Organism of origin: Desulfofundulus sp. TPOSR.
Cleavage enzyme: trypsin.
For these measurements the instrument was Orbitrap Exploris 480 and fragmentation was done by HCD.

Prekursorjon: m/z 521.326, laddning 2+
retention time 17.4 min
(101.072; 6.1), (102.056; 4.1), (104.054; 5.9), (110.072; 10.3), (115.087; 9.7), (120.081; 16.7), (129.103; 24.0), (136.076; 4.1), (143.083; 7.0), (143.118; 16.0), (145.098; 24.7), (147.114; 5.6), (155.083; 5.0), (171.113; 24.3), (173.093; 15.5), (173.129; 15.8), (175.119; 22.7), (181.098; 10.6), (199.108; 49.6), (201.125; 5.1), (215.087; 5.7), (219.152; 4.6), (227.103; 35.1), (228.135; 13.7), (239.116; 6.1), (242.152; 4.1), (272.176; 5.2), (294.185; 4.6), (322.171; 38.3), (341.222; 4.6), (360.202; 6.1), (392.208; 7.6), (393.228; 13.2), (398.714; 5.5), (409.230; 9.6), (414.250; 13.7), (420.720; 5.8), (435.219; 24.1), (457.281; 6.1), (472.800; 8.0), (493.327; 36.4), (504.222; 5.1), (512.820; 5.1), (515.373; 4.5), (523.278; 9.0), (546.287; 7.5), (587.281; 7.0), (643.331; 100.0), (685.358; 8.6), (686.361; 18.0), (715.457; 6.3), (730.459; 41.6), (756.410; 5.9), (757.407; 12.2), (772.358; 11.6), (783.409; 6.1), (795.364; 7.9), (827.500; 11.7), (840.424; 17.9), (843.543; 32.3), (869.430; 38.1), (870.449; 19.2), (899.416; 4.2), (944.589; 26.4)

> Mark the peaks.
101.072	immonium Q
129.103	y1-H2O
147.114	y1
171.113	a2
181.098	b2-H2O
199.108	b2
294.185	b3-H2O
341.222	QLV internal
472.800	y8++
515.373	y4
730.459	y6
843.543	y7
944.589	y8

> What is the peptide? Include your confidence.
PTISQLVRK [secure]

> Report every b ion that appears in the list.
b2.

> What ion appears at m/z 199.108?
The peak at m/z 199.108 is the ion b2, which here means the first 2 residues (PT), charge 1+.

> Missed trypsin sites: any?
1 (after R8).

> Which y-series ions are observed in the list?
y1, y4, y6, y7 and y8.